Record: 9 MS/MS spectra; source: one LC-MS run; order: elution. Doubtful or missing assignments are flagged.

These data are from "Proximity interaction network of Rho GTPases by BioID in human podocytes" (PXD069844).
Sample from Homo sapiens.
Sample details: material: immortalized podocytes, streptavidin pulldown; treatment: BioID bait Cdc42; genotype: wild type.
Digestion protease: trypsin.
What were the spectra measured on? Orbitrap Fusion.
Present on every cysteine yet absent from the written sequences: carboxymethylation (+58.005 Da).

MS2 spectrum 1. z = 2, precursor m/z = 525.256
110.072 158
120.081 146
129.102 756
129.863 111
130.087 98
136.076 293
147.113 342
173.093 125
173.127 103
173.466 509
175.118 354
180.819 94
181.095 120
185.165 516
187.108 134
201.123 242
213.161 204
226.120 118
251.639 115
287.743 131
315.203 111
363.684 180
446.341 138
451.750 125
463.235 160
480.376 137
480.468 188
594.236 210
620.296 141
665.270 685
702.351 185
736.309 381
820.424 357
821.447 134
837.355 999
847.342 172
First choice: VLTAAGNSCR
Assignment confidence: almost certain
From protein: THO complex subunit 6 (THOC6, Q86W42)
Assigned peaks: 175.118 = y1 +R, 594.236 = y5, 665.270 = y6 +A, 736.309 = y7 +A, 837.355 = y8 +T, 213.161 = b2 +VL, 185.165 = a2

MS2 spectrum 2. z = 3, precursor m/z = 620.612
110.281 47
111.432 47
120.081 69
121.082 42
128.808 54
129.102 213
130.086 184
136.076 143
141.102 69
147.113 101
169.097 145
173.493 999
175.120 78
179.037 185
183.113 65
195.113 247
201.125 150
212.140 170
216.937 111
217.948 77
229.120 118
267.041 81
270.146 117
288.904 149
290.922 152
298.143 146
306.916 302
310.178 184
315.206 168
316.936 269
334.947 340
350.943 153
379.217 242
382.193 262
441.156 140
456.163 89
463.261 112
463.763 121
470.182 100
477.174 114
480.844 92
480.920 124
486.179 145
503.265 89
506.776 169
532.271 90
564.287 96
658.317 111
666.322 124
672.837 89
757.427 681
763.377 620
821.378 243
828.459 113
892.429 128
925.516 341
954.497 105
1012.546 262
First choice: AGKGESAGYM(ox)EPYEAQR
Assignment confidence: highly likely
From protein: SH2 domain-containing adapter protein B (SHB, Q15464)
Assigned peaks: 175.120 = y1 +R, 503.265 = y4 +EAQ, 666.322 = y5 +Y, 763.377 = y6 +P, 382.193 = y6(2+), 892.429 = y7 +E, 658.317 = b8, 821.378 = b9 +Y, 120.081 = b3-H2O(2+), 136.076 = imm Y

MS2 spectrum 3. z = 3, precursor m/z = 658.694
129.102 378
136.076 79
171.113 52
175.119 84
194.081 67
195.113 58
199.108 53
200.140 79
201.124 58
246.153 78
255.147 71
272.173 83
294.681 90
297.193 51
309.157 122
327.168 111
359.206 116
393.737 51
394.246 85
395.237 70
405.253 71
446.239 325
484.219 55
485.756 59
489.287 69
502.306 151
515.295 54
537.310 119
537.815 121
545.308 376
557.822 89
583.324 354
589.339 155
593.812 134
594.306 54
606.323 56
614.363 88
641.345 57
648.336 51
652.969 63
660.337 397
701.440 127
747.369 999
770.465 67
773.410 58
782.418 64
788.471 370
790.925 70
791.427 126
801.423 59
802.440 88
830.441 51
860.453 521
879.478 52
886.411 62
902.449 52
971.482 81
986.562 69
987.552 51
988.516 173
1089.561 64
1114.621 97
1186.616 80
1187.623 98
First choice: KAPPPPISPTQLSDVSSPR
Assignment confidence: almost certain
From protein: Ankycorbin (RAI14, Q9P0K7)
Assigned peaks: 175.119 = y1 +R, 272.173 = y2 +P, 359.206 = y3 +S, 446.239 = y4 +S, 545.308 = y5 +V, 660.337 = y6 +D, 747.369 = y7 +S, 860.453 = y8 +L, 988.516 = y9 +Q, 1089.561 = y10 +T, 1186.616 = y11 +P, 593.812 = y11(2+), 790.925 = y15(2+), 200.140 = b2 +KA, 297.193 = b3 +P, 394.246 = b4 +P, 246.153 = b5(2+) +P, 294.681 = b6(2+) +P, 701.440 = b7 +I, 788.471 = b8 +S, 986.562 = b10 +PT, 1114.621 = b11 +Q, 557.822 = b11(2+), 614.363 = b12(2+) +L, 255.147 = y2-NH3, 971.482 = y9-NH3, 485.756 = y9-H2O(2+), 782.418 = y15-NH3(2+), 830.441 = y16-H2O(2+), 770.465 = b8-H2O, 171.113 = internal-PT-CO, 195.113 = internal-PP, 199.108 = internal-PT, 201.124 = internal-IS, 309.157 = internal-PTQ-H2O, 327.168 = internal-PTQ, 405.253 = internal-PPPI, 502.306 = internal-PPPPI, 589.339 = internal-PPPPIS, 791.427 = y15(2+) iso1, 1187.623 = y11 iso1

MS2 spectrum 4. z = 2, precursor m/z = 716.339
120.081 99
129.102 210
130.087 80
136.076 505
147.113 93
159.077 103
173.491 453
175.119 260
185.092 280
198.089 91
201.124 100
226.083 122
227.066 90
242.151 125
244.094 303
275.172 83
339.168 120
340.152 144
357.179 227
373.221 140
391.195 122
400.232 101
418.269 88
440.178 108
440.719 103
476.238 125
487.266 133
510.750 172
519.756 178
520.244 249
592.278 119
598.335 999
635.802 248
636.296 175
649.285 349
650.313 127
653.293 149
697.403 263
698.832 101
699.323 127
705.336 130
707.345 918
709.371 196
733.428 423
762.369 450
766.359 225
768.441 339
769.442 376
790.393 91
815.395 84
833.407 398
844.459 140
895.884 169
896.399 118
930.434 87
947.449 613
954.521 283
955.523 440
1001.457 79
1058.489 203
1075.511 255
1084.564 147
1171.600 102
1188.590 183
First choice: QDLQNALEESER
Assignment confidence: almost certain
From protein: Ankycorbin (RAI14, Q9P0K7)
Assigned peaks: 175.119 = y1 +R, 391.195 = y3 +SE, 520.244 = y4 +E, 649.285 = y5 +E, 762.369 = y6 +L, 833.407 = y7 +A, 947.449 = y8 +N, 1075.511 = y9 +Q, 1188.590 = y10 +L, 244.094 = b2 +QD, 357.179 = b3 +L, 815.395 = y7-H2O, 930.434 = y8-NH3, 1058.489 = y9-NH3, 226.083 = b2-H2O, 227.066 = b2-NH3, 339.168 = b3-H2O, 340.152 = b3-NH3, 653.293 = b6-NH3, 707.345 = parent-H2O(2+)
Looks chimeric with: TGTSEWAVPQPTR/2 at m/z 715.36, with 159.077 = b2, 373.221 = y3, 598.335 = y5, 697.403 = y6, 768.441 = y7, 954.521 = y8

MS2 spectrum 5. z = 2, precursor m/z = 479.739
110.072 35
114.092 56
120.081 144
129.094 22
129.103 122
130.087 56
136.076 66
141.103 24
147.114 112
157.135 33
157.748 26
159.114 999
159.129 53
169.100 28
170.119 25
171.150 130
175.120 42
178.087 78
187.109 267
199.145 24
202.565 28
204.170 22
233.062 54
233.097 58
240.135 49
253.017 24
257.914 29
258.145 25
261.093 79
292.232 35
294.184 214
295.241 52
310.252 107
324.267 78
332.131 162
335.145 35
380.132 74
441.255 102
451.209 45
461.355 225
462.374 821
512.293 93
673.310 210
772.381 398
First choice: SVVCAFFK
Assignment confidence: almost certain
From protein: Zinc finger CCCH domain-containing protein 15 (ZC3H15, Q8WU90)
Assigned peaks: 147.114 = y1 +K, 294.184 = y2 +F, 441.255 = y3 +F, 512.293 = y4 +A, 673.310 = y5 +C, 772.381 = y6 +V, 187.109 = b2 +SV, 129.103 = y1-H2O, 130.087 = y1-NH3, 169.100 = b2-H2O, 159.114 = a2, 171.150 = internal-VV-CO, 199.145 = internal-VV, 233.062 = internal-CA, 233.097 = internal-VC-CO, 261.093 = internal-VC, 332.131 = internal-VCA, 380.132 = internal-CAF, 120.081 = imm F

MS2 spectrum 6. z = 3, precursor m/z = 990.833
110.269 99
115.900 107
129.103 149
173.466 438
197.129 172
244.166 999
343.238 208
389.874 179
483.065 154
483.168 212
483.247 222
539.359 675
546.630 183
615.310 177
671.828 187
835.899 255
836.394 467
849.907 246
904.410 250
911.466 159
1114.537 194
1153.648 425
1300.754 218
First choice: NGAAGPHSPDPLLDEQAFGDLTDLPVVPK
Assignment confidence: highly likely
From protein: Cdc42 effector protein 4 (CDC42EP4, Q9H3Q1)
Assigned peaks: 244.166 = y2 +PK, 343.238 = y3 +V, 539.359 = y5 +PV, 1153.648 = y11, 1114.537 = b12, 671.828 = b14(2+) +LD, 835.899 = b17(2+) +EQA, 129.103 = y1-H2O, 197.129 = internal-PV, 836.394 = b17(2+) iso1

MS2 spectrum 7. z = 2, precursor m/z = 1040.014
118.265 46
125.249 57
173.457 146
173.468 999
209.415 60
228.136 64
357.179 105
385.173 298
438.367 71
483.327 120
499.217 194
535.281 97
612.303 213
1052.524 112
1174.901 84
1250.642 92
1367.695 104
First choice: LNEQRTSTPSPNPPEQQR
Assignment confidence: about even
Assigned peaks: 1052.524 = y9, 228.136 = b2 +LN, 357.179 = b3 +E

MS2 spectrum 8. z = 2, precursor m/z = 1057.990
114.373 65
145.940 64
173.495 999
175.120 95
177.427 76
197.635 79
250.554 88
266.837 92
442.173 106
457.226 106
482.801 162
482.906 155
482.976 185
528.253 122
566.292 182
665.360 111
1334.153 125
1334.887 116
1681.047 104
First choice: QFNSIEDDVCQLVYVER
Assignment confidence: about even
Assigned peaks: 175.120 = y1 +R, 566.292 = y4 +YVE, 665.360 = y5 +V

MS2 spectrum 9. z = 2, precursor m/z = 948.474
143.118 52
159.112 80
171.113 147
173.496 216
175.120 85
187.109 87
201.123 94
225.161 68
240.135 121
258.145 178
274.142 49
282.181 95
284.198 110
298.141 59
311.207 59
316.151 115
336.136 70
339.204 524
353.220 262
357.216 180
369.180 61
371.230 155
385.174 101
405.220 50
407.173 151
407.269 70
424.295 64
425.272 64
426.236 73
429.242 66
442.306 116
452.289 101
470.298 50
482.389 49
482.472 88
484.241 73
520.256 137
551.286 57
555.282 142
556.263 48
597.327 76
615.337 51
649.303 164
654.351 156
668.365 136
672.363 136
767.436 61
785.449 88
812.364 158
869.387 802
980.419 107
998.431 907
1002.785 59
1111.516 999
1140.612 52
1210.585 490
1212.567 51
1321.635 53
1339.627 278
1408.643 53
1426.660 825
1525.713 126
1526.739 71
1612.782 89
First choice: IGLSVSEVIEGYEIACR
Assignment confidence: almost certain
From protein: T-complex protein 1 subunit theta (CCT8, P50990)
Assigned peaks: 175.120 = y1 +R, 336.136 = y2 +C, 407.173 = y3 +A, 520.256 = y4 +I, 649.303 = y5 +E, 812.364 = y6 +Y, 869.387 = y7 +G, 998.431 = y8 +E, 1111.516 = y9 +I, 556.263 = y9(2+), 1210.585 = y10 +V, 1339.627 = y11 +E, 1426.660 = y12 +S, 171.113 = b2 +IG, 284.198 = b3 +L, 371.230 = b4 +S, 470.298 = b5 +V, 785.449 = b8 +SEV, 980.419 = y8-H2O, 1408.643 = y12-H2O, 353.220 = b4-H2O, 452.289 = b5-H2O, 668.365 = b7-H2O, 767.436 = b8-H2O, 143.118 = a2, 442.306 = a5, 159.112 = internal-SV-CO, 187.109 = internal-SV, 201.123 = internal-LS, 240.135 = internal-GLS-H2O, 258.145 = internal-GLS, 274.142 = internal-SVS, 298.141 = internal-VSE-H2O, 316.151 = internal-VSE, 357.216 = internal-GLSV